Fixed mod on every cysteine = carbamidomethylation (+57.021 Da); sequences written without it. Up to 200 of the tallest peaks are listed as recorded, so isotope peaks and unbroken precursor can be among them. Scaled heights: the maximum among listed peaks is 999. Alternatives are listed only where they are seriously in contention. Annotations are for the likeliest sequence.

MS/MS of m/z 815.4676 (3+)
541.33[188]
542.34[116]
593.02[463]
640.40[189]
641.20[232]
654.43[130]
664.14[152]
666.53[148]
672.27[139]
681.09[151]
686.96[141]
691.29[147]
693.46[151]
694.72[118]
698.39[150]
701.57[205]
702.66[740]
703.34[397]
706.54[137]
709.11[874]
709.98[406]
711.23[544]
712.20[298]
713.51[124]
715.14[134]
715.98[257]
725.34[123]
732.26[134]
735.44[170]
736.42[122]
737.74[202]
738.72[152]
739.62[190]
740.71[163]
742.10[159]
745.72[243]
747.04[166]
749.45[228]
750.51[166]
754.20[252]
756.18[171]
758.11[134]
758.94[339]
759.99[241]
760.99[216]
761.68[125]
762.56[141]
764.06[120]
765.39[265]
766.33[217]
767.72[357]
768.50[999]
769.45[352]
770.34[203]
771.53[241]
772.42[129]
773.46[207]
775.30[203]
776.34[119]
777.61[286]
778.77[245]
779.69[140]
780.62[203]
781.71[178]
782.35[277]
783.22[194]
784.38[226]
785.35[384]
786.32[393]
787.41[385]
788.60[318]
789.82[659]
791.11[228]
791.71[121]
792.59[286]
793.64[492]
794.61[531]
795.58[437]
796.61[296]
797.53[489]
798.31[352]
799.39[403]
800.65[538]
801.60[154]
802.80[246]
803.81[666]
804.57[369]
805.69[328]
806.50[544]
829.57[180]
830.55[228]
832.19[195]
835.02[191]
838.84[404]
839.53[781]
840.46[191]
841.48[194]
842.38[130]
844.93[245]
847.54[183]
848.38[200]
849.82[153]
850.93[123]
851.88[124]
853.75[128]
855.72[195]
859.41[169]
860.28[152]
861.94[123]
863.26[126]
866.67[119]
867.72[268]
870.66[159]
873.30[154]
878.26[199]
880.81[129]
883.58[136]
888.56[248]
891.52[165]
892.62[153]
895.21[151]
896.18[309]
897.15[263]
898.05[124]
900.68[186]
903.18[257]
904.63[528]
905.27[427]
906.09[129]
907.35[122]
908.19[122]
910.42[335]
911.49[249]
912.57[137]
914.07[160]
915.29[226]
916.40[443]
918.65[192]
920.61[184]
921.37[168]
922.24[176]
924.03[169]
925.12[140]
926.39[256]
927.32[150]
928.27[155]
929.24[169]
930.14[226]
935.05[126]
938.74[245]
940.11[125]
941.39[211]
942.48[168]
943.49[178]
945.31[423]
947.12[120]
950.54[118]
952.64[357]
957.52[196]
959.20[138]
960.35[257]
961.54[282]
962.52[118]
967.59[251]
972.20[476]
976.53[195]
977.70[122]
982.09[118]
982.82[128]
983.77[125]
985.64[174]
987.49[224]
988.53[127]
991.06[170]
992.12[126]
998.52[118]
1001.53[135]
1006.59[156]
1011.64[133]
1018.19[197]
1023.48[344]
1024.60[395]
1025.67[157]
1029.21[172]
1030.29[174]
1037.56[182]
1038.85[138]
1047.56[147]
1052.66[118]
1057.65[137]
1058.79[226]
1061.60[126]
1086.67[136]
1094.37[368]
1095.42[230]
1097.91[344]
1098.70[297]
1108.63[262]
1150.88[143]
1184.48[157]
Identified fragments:
541.33: y5
640.40: y6
768.50: y8
769.45: y8 isotope
782.35: b7
803.81: b15 2+
838.84: b16 2+
839.53: y9
840.46: y9 isotope
910.42: y10
911.49: y10 isotope
952.64: b19 2+
1023.48: y11
1024.60: b9
1025.67: b9 isotope
1094.37: y22 2+
Top hit: EKPGRDVLEPTQALAAGAVPILAK
Estimated probability: 99%
Mods: none; Share of listed intensity explained: 13%; Bonds covered: 9 of 23; Source protein: A-kinase anchor protein 12 (Akap12, Q9WTQ5)

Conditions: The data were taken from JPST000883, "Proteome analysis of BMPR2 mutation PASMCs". Species of origin: Mus musculus. The protease here was trypsin. Instrument of acquisition: Orbitrap Fusion ETD. Fragments were measured at unit resolution, so match them within 0.5 m/z.